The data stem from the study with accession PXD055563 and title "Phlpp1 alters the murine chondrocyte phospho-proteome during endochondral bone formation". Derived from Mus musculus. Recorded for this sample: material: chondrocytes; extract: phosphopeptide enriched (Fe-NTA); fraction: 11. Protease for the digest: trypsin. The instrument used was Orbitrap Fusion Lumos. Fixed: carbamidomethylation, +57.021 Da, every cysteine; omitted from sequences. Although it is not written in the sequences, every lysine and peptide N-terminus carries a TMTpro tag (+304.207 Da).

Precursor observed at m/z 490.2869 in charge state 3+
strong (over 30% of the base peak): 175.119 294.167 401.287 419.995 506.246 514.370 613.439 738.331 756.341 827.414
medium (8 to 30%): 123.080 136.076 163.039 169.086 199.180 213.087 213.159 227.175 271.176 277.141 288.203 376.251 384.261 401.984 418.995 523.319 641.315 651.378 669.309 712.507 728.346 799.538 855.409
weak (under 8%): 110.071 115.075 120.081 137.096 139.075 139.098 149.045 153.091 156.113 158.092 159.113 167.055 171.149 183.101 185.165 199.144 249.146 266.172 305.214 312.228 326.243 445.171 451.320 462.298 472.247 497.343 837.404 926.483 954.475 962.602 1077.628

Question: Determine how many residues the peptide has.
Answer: Residue count: 9.

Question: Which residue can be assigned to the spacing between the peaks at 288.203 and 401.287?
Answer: Between the peaks lies a gap of 113.084, matching leucine or isoleucine (L/I), for which the residue mass is 113.084.

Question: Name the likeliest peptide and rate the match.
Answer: LT(+79.97)QEVLLLR (0.98)

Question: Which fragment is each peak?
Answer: y1 = 175.12; y2 = 288.20; y3 = 401.29; y4 = 514.37; y5 = 613.44; y1-NH3 = 158.09; y2-NH3 = 271.18; y3-NH3 = 384.26; y4-NH3 = 497.34; VLL internal = 326.24; cleaved tag = 305.21

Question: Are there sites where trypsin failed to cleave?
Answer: The peptide contains none.

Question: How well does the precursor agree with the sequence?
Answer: m/z calculated: 490.2868. Resulting error: +0.1 ppm.